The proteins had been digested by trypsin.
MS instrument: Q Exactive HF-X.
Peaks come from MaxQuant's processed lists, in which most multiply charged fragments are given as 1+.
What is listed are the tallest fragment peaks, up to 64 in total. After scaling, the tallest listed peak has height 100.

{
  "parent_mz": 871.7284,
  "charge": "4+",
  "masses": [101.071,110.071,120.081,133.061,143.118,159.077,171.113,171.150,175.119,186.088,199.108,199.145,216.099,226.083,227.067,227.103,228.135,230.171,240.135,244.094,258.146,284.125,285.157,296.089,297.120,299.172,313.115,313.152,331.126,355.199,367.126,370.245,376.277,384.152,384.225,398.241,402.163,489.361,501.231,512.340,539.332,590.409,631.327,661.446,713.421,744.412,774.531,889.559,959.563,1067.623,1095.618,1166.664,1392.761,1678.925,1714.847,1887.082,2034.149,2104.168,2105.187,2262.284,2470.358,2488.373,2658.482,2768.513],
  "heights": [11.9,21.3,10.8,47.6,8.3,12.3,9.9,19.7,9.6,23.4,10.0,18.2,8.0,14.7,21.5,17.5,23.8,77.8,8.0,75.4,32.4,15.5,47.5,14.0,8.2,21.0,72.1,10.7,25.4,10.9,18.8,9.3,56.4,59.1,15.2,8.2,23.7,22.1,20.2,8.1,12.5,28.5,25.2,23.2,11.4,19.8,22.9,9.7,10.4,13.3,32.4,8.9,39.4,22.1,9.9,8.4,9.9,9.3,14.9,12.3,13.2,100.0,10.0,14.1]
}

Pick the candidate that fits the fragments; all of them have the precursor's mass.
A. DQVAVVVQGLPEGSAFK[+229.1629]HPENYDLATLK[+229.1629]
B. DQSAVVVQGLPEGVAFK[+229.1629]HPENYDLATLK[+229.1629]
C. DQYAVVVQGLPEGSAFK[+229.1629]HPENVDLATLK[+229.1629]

DQSAVVVQGLPEGVAFK[+229.1629]HPENYDLATLK[+229.1629], listed as B. How many b and y ions does each candidate match? 12 for A, 15 for B and 7 for C.

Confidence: almost certain
Annotation:
230.171 → tag ion
244.094 → b2
313.115 → b3-H2O
384.152 → b4-H2O
376.277 → y1
285.157 → internal VQG
1392.761 → y10
258.146 → internal SAV
590.409 → y3
331.126 → b3
228.135 → internal VQ
402.163 → b4
186.088 → internal QG
661.446 → y4
774.531 → y5
489.361 → y2
227.067 → b2-NH3
110.071 → imm H
299.172 → internal QGL
501.231 → b5
171.150 → internal VV-CO
199.145 → internal VV
227.103 → internal PE
284.125 → internal PEG
384.225 → internal VVQG
2105.187 → y14
226.083 → b2-H2O
2768.513 → y21-NH3
2470.358 → y18-NH3
159.077 → internal SA
101.071 → imm Q
120.081 → imm F
199.108 → internal PE-CO
2034.149 → y13
171.113 → internal AV
889.559 → y6
1166.664 → y8
1887.082 → y12
143.118 → internal AV-CO
398.241 → internal VQGL
216.099 → a2
240.135 → internal SAV-H2O